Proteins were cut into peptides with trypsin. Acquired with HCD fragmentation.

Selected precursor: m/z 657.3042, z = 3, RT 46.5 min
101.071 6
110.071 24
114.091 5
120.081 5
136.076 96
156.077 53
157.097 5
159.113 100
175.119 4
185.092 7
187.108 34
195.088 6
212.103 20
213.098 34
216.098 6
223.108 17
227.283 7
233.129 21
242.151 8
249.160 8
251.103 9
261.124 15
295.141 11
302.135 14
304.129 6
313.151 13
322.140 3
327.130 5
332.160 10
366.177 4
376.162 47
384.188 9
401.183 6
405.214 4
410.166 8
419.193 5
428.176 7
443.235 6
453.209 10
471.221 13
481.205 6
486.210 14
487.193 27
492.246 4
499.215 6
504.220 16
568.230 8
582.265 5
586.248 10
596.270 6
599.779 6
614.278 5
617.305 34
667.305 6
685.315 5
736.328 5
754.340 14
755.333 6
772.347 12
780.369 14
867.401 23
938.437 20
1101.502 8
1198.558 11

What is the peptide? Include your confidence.
SVDPNTASPYASYLQYGH
P(correct): 99%

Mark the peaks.
156.08 [y1], 213.10 [y2], 376.16 [y3], 504.22 [y4], 617.31 [y5], 780.37 [y6], 867.40 [y7], 938.44 [y8], 1101.50 [y9], 1198.56 [y10], 599.78 [y10^2], 187.11 [b2], 302.14 [b3], 614.28 [b6], 685.32 [b7], 772.35 [b8], 195.09 [y2-18], 486.21 [y4-18], 487.19 [y4-17], 596.27 [b6-18], 667.31 [b7-18], 754.34 [b8-18], 159.11 [a2], 157.10 [internal-SP-28], 185.09 [internal-SP], 212.10 [internal-PN], 216.10 [internal-NT], 223.11 [internal-SY-28], 233.13 [internal-PY-28], 242.15 [internal-LQ], 251.10 [internal-SY], 261.12 [internal-PY], 295.14 [internal-PNT-18], 304.13 [internal-YAS-18], 313.15 [internal-PNT], 322.14 [internal-YAS], 327.13 [internal-DPN], 332.16 [internal-PYA], 384.19 [internal-PNTA], 405.21 [internal-YLQ], 419.19 [internal-ASPY], 428.18 [internal-DPNT], 471.22 [internal-PNTAS], 492.25 [internal-SYLQ], 101.07 [imm Q], 110.07 [imm H], 136.08 [imm Y]

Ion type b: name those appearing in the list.
b2, b3, b6, b7 and b8.

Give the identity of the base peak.
What appears at m/z 159.113 is a2, namely the first 2 residues (SV), charge 1+, minus CO.

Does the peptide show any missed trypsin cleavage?
Zero.